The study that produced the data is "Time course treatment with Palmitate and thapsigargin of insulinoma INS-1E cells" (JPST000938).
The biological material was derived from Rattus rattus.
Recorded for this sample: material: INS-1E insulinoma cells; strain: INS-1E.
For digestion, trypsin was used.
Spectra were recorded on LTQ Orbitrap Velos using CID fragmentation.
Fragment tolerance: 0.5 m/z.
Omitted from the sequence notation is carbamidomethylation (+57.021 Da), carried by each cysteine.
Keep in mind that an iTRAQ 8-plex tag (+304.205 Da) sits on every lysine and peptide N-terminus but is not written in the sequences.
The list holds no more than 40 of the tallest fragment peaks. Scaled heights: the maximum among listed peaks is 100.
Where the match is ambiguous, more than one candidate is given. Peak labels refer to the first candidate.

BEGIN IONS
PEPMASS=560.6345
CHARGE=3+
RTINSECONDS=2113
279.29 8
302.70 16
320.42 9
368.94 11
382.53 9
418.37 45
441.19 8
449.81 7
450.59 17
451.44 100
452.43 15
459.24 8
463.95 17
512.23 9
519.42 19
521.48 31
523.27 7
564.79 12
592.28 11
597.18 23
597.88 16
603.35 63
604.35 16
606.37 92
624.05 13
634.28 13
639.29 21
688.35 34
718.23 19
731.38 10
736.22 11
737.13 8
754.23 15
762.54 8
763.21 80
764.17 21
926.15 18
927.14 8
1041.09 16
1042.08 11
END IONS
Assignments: y3(2+) = 320.42; b4(2+) = 382.53; b1 = 418.37; y1 = 451.44; y1 iso1 = 452.43; y5(2+) = 459.24; b5(2+) = 463.95; b6-H2O(2+) = 512.23; b2 = 519.42; b6(2+) = 521.48; b7(2+) = 564.79; a3 or b8-H2O(2+) = 606.37; b3 = 634.28; y3 = 639.29; y4 = 754.23; b4 = 763.21; b4 iso1 = 764.17
Possible sequences:
#1 LTDEYDSTK (0.99)
Modified residues: only the fixed ones; Elemental formula: C59[13C]14H118N16[15N]2O26; Error: -3.5 ppm; Bonds covered: 8 of 8; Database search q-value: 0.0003; From protein: Secretogranin-3 (Scg3, P47868); Order not shown by the fragments: none